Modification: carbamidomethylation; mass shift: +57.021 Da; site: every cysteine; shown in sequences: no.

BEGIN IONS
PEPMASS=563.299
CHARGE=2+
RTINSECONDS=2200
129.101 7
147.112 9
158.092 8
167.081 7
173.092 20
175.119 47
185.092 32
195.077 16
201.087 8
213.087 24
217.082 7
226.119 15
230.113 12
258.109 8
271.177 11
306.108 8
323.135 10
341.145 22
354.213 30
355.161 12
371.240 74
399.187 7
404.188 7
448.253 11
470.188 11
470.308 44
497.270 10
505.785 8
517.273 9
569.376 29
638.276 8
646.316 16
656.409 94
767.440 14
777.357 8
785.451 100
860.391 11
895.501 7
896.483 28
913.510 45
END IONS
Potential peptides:
1. DPQESVVPVR, confident, 99%
Elemental formula: C48H80N14O17
Calculated mass: 1124.5826 Da
Intensity explained: 85%
Backbone bonds with an ion: 8 of 9
Order not shown by the fragments: P8-V9
Fragment annotation: 158.092 -> y1-NH3, 175.119 -> y1, 185.092 -> a2, 195.077 -> b2-H2O, 213.087 -> b2, 217.082 -> int. ES, 226.119 -> int. PQ, 230.113 -> int. QE-CO, 258.109 -> int. QE, 323.135 -> b3-H2O, 341.145 -> b3, 354.213 -> y3-NH3, 355.161 -> int. PQE, 371.240 -> y3, 448.253 -> y8-H2O²⁺, 470.188 -> b4, 470.308 -> y4, 497.270 -> y9-NH3²⁺, 505.785 -> y9²⁺, 569.376 -> y5, 638.276 -> b6-H2O, 656.409 -> y6, 767.440 -> y7-H2O, 785.451 -> y7, 895.501 -> y8-H2O, 896.483 -> y8-NH3, 913.510 -> y8

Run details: Sampled organism(s): Homo sapiens. Sample conditions: clinical group: histologically normal; time: adult; material: retina; extract: basic reversed-phase peptide fractionation; method: basic reversed-phase fractionation, LTQ Orbitrap Elite; fraction: 17. The peptides come from proteins digested with trypsin. Peptide fragmentation: HCD.